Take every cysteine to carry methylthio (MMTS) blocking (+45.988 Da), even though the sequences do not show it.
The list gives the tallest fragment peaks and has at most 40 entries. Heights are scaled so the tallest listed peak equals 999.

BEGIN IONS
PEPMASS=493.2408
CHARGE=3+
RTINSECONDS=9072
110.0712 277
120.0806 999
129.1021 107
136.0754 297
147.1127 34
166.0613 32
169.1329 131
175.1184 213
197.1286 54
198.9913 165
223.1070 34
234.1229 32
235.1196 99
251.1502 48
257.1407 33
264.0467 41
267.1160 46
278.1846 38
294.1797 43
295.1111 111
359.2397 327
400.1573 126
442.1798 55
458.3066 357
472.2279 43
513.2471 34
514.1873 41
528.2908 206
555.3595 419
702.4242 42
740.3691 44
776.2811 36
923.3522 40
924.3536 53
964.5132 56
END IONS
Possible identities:
#1 NCLHFDFPVALR, probability 0.99
Modifications: only the fixed ones; Chemical formula: C67H100N18O16S2; Precursor mass error: -0.0 ppm; Matched intensity: 70%; Bond coverage: 7 of 11; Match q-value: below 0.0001; Organism: Saccharomyces cerevisiae; Observed mass: 1476.701 Da; Order not shown by the fragments: N1-C2, L3-H4, F5-D6, A10-L11
Ions assigned:
immonium H	110.0712
immonium F	120.0806
internal PV-CO	169.1329
y1	175.1184
internal PV	197.1286
internal LH	251.1502
b2	264.0467
y5²⁺	278.1846
y3	359.2397
internal HFD	400.1573
y4	458.3066
internal LHFD	513.2471
b4	514.1873
y5	555.3595
y6	702.4242
b6	776.2811
b7	923.3522
y8	964.5132

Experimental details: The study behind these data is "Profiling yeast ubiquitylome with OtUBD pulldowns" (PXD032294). The sample derives from Saccharomyces cerevisiae. Recorded for this sample: material: whole cell lysate, affinity pulldown eluate; medium: YPD; time: mid-exponential phase. The digesting enzyme was trypsin. The mass spectrometer used for acquisition was Q Exactive.